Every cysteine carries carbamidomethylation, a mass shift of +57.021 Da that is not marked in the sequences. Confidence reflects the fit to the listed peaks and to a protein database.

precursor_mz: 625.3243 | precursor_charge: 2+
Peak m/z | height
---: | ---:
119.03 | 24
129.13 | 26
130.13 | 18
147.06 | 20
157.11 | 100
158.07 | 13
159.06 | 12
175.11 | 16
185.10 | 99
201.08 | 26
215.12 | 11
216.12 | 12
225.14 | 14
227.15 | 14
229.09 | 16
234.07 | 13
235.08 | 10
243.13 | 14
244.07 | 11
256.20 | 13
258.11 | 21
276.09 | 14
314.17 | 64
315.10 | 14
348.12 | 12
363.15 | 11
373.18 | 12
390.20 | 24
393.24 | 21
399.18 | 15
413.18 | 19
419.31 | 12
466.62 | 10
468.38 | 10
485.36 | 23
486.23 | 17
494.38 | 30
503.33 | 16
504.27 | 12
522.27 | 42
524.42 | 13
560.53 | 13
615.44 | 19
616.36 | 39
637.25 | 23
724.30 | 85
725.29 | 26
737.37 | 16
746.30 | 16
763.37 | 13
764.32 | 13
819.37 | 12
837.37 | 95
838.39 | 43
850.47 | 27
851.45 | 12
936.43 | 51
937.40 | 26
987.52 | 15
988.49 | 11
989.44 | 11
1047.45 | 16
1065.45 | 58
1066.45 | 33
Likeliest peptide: AIEVLSDEHAR[Label:13C(6)15N(4)]
Estimated confidence: 99%
Next best: n/a
Elemental formula: C46[13C]6H86N12[15N]4O19
Mass error: +0.2 ppm
Intensity explained: 56%
Source protein: Pre-mRNA-splicing factor SYF1 (XAB2, Q9HCS7)
Position in protein: 655-665
Residues whose order the peaks leave open: A1-I2, A10-R11
Peak annotations: 157.11 a2; 185.10 y1 or b2; 837.37 y7; 724.30 y6; 314.17 b3; 1065.45 y9; 936.43 y8; 838.39 y7+i; 522.27 y4; 616.36 p-H2O^2; 1066.45 y9+i; 725.29 y6+i; 937.40 y8+i; 637.25 y5; 393.24 y3; 413.18 b4; 1047.45 b10-H2O or y9-H2O; 256.20 y2; 819.37 y7-H2O; 419.31 y7^2

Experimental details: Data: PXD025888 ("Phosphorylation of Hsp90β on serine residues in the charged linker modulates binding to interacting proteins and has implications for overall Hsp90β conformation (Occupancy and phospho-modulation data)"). This sample is of Homo sapiens origin. Data were collected on Orbitrap Fusion. Fragment masses are of low resolution, good to about 0.5 m/z.